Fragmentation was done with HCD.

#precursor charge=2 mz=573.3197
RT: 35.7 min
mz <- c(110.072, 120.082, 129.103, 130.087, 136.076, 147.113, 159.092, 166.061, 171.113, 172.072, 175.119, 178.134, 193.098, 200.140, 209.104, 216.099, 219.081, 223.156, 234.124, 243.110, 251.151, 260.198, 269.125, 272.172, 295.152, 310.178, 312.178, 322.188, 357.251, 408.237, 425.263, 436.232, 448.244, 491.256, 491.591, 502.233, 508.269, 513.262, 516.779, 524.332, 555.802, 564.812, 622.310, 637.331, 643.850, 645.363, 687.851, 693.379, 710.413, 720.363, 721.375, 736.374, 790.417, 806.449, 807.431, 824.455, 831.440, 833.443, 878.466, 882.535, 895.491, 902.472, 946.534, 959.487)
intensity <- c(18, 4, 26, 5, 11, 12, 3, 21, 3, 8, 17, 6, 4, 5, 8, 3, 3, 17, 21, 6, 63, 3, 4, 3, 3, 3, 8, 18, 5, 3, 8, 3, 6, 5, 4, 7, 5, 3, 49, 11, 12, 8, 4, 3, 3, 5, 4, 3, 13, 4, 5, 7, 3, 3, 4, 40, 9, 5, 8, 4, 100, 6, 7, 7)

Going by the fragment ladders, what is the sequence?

The precursor appears at m/z 573.3197 with charge 2+; its neutral mass is 1144.625 Da.

From the C-terminus, the y series, with water plus one proton (19.018) as its origin:
y1 175.119: +156.101 = R
y2 312.178: +137.059 = H
y3 425.263: +113.085 = L/I
y4 524.332: +99.069 = V
y5 710.413: +186.081 = W
y6 824.455: +114.042 = N
y7 895.491: +71.036 = A
The gap from the last y ion to the whole peptide (MH+) is 250.14, which corresponds to a gap consistent with H + L/I

The b-ion series, read from the N-terminus, with a start of 1.007 (one proton):
b2 251.151: +250.144 = a gap consistent with H + L/I
b3 322.188: +71.037 = A
b4 436.232: +114.044 = N
b5 622.310: +186.078 = W
b6 721.375: +99.065 = V
Mass difference, last b ion to MH+ minus H2O: 406.25 = a gap, not read here

That gives {250.144}ANWVLHR; these steps do not settle the rest. L is written for L/I.

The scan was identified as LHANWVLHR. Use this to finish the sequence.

250.144 Da is LH, whose residues add up to 250.143.
Peptide mass: 1144.625 Da (calculated).

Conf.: 99%
Fragment ions: immonium H = 110.072, immonium W = 159.092, y1 = 175.119, internal-HA = 209.104, a2 = 223.156, b2 = 251.151, y2-NH3 = 295.152, y2 = 312.178, b3 = 322.188, y3-NH3 = 408.237, y3 = 425.263, b4 = 436.232, y8-NH3(2+) = 508.269, y8(2+) = 516.779, y4 = 524.332, p-NH3(2+) = 564.812, b5 = 622.310, y5-NH3 = 693.379, y5 = 710.413, b6 = 721.375, y6-NH3 = 807.431, y6 = 824.455, y7-NH3 = 878.466, y7 = 895.491